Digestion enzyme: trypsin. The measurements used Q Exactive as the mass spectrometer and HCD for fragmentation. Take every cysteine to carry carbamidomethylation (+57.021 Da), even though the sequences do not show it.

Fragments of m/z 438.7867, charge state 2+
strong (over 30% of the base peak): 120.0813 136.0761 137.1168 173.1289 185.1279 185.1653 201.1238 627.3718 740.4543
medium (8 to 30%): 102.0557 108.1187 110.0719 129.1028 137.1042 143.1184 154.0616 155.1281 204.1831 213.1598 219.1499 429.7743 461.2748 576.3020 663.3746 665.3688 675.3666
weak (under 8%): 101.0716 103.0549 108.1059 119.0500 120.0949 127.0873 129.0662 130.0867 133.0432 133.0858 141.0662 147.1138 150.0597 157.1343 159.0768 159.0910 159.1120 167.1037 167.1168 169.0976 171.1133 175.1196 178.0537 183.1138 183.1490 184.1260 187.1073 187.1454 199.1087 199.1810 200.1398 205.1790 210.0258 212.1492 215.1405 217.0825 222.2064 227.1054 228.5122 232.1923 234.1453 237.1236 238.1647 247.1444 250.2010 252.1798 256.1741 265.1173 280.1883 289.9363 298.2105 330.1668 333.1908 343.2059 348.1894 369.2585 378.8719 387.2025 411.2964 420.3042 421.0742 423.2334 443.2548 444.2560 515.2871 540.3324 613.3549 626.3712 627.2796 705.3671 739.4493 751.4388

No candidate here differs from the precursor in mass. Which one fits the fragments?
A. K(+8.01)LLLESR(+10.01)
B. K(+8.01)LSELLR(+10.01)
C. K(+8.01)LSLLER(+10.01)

B
b and y ions matched in the spectrum: 4 for A, 7 for B and 5 for C.

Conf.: 99%
Ions assigned: 102.06 imm(E) | 167.12 y1-H2O+ | 185.13 y1+ | 222.21 a2+ | 232.19 b2-H2O+ | 250.20 b2+ | 298.21 y2+ | 411.30 y3+ | 540.33 y4+ | 627.37 y5+ | 740.45 y6+